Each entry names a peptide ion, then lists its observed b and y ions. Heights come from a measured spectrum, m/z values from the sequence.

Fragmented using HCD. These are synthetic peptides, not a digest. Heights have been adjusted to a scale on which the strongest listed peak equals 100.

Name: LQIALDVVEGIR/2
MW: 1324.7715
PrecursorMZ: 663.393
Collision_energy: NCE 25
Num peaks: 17
175.119 5 y1
242.150 100 b2
345.224 8 y3
355.234 25 b3
426.271 16 b4
474.267 7 y4
539.355 6 b5
542.822 4 y10 2+
573.336 12 y5
606.851 4 y11 2+
654.382 4 b6
672.404 10 y6
753.451 3 b7
787.431 28 y7
900.515 26 y8
971.552 44 y9
1084.636 57 y10

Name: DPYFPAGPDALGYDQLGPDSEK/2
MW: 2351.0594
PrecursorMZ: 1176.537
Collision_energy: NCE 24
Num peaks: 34
147.113 2 y1
213.087 3 b2
276.155 1 y2
363.187 6 y3
376.150 51 b3
523.219 56 b4
575.267 8 y5
620.271 4 b5
632.289 18 y6
691.309 11 b6
745.373 5 y7
748.330 11 b7
831.386 2 y16 2+
873.431 6 y8
915.431 100 y18 2+
960.410 3 b9
988.458 5 y9
988.965 27 y19 2+
1031.447 3 b10
1070.497 7 y20 2+
1119.023 2 y21 2+
1144.531 7 b11
1151.521 3 y10
1208.543 12 y11
1321.627 4 y12
1364.616 2 b13
1392.664 4 y13
1479.643 1 b14
1604.744 8 y15
1661.765 8 y16
1720.785 3 b16
1732.802 2 y17
1777.807 1 b17
1829.855 32 y18

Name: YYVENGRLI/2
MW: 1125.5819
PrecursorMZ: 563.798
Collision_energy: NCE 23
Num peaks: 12
132.102 5 y1
327.134 59 b2
400.735 8 y7 2+
426.202 10 b3
458.309 9 y4
498.251 7 b8 2+
572.352 21 y5
701.394 52 y6
800.462 100 y7
882.410 5 b7
963.526 10 y8
995.495 3 b8

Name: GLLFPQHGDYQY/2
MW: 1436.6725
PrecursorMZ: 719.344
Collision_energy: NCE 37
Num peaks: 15
171.113 95 b2
182.081 39 y1
284.197 100 b3
431.265 3 b4
483.246 1 b9 2+
645.251 2 y5
782.310 48 y6
793.436 3 b7
910.369 2 y7
965.484 7 b9
1007.422 35 y8
1128.547 5 b10
1154.490 9 y9
1256.606 1 b11
1267.574 1 y10